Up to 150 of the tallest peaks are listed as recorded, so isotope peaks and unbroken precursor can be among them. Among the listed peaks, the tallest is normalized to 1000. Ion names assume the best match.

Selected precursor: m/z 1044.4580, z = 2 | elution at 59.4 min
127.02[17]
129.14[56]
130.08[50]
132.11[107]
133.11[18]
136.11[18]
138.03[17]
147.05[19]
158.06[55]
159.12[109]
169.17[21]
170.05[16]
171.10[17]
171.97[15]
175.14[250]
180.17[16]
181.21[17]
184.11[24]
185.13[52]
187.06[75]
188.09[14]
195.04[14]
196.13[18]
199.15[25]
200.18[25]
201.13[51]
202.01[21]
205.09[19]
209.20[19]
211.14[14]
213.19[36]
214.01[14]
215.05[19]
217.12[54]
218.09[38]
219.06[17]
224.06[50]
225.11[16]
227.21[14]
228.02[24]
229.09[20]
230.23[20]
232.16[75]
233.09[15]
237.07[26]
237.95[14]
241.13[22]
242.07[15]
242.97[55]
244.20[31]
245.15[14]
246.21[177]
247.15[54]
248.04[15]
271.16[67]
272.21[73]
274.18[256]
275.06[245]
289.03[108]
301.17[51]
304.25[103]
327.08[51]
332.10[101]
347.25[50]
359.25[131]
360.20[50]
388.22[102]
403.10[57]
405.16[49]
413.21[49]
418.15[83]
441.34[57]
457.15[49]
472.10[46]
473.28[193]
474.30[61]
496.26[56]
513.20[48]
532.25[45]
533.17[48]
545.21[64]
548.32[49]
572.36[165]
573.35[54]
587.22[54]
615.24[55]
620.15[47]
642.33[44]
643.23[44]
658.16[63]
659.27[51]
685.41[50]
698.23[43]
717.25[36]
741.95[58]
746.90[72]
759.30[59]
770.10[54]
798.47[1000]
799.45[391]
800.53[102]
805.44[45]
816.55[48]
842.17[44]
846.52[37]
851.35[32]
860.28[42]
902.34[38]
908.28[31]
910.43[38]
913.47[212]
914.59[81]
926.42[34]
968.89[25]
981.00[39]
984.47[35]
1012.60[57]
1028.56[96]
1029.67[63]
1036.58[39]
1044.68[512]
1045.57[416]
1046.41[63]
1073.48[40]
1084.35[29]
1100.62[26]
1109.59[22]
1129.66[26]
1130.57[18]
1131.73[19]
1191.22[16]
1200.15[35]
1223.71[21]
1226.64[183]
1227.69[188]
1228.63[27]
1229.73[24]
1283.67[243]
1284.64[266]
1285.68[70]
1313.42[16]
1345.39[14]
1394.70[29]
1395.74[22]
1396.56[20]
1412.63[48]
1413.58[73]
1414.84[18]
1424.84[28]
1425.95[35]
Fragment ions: 175.14 (y1), 359.25 (y3), 473.28 (y4), 572.36 (y5), 798.47 (y7), 913.47 (y8), 1028.56 (y9), 1129.66 (y10), 1226.64 (y11), 1283.67 (y12), 1412.63 (y13), 274.18 (b2), 388.22 (b3), 548.32 (b4), 805.44 (b7), 271.16 (y2-NH3), 1394.70 (y13-H2O), 587.22 (b5-H2O), 246.21 (a2), 159.12 (imm(W)), 474.30 (y4 13C), 573.35 (y5 13C), 799.45 (y7 13C), 914.59 (y8 13C), 1029.67 (y9 13C), 1130.57 (y10 13C)
Possible sequences:
#1 SWNC[Carbamidomethyl]GAEGPTDDPEVNALR, probability 99%
Formula: C86H130N26O33S; Monoisotopic mass: 2086.9014 Da; Precursor mass error: +0.0 ppm; Intensity explained: 39%; Bond coverage: 14 of 18; From protein: Glycogen debranching enzyme GlgX (glgX, I7GFV2); Location: 486-504; Taxon: Mycolicibacterium smegmatis; Measured neutral mass: 2086.901 Da

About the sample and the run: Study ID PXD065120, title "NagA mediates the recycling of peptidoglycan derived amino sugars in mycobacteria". The sample material stems from Mycolicibacterium smegmatis. Conditions of this sample: material: whole cells; medium: Middlebrook 7H9; time: mid-exponential phase (OD600 0.8); genotype: nagA deletion mutant. The enzyme used for digestion was trypsin. Which instrument? Orbitrap Fusion. Low-resolution MS/MS; allow 0.5 m/z on fragment masses.